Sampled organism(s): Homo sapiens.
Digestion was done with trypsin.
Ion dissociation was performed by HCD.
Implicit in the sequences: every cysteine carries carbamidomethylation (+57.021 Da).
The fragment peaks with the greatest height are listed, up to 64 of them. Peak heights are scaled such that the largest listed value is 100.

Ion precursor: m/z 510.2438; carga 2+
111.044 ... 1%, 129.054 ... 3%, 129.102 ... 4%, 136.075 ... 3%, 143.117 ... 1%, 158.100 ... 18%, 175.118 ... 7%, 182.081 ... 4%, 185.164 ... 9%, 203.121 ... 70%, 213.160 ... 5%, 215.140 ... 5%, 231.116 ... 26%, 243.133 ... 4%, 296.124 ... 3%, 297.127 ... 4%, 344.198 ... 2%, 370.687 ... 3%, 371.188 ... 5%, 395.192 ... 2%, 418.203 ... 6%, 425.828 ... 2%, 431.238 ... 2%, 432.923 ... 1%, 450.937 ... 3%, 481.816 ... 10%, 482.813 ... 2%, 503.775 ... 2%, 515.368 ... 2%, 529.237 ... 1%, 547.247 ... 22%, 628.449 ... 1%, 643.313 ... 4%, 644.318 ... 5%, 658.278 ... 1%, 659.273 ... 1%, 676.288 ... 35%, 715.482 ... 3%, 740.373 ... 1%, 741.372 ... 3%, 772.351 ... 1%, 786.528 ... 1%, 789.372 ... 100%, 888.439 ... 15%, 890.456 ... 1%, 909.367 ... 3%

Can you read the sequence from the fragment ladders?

Precursor neutral mass is 1018.473 Da (m/z 510.2438, charge state 2+).

The y series is read from the C-terminus and starts from water plus a proton (19.018):
y1 175.118: +156.100 = R
y3 418.203: +243.085 = possibly D + Q, or E + N, or G + W (order not shown)
y4 547.247: +129.044 = E
y5 676.288: +129.041 = E
y6 789.372: +113.084 = L/I
y7 888.439: +99.067 = V
From the final y ion to the whole peptide (MH+): 131.04 = M

Reading from the N-terminal end, the b series starts at a proton (1.007):
b2 231.116: +230.109 = possibly E + T, or M + V (order not shown)
b3 344.198: +113.082 = L/I

What the steps support is MVLEE<gap 243.085>R; they leave the rest open. Leu and Ile weigh the same, so both are written L.

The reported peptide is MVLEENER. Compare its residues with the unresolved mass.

243.085: NE, 243.086 by calculation
The whole peptide comes to 1018.475 Da, against 1018.473 measured.

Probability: 99%
Annotation: 175.118 is y1; 185.164 is int. VL-CO; 203.121 is a2; 213.160 is int. VL; 215.140 is int. LE-CO; 231.116 is b2; 243.133 is int. LE; 344.198 is b3; 395.192 is y6²⁺; 418.203 is y3; 529.237 is y4-H2O; 547.247 is y4; 658.278 is y5-H2O; 676.288 is y5; 772.351 is y6-NH3; 789.372 is y6; 888.439 is y7